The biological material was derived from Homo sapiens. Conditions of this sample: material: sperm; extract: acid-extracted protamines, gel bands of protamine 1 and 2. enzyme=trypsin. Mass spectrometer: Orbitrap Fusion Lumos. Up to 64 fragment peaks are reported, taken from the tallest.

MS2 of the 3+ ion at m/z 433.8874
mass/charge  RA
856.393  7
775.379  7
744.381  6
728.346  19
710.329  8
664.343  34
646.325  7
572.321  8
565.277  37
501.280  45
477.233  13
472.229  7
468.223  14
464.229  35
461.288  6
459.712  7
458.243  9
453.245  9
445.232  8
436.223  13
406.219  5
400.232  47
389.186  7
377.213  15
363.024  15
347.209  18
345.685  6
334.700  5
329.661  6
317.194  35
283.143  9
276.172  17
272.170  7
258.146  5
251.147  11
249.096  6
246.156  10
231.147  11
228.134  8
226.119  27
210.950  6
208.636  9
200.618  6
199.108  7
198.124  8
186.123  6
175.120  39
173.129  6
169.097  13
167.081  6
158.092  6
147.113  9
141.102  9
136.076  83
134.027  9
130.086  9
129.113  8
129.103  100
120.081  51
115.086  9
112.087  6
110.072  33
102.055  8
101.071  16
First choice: FKAPQYTM(ox)AAR
Estimated probability: 0.99
Elemental formula: C58H90N16O16S | Mass error: -2.9 ppm | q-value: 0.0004 | From protein: Ciliary microtubule associated protein 1A (CIMAP1A, Q96PU9) | Measured neutral mass: 1298.640 Da | Stretches of unproven order: F1-K2
Peak identities: 136.076 imm. Y; 120.081 imm. F; 400.232 y4-64; 501.280 y5-64; 175.120 y1; 565.277 y5; 317.194 y3; 464.229 y4; 664.343 y6-64; 728.346 y6; 347.209 b3; 276.172 b2; 101.071 imm. Q; 468.223 y8-18^2; 477.233 y8^2; 246.156 y2; 283.143 y5^2; 710.329 y6-18; 445.232 y8-64^2; 572.321 b5; 129.113 imm. R; 389.186 internal-PQY; 856.393 y7; 158.092 y1-17; 112.087 imm. R-17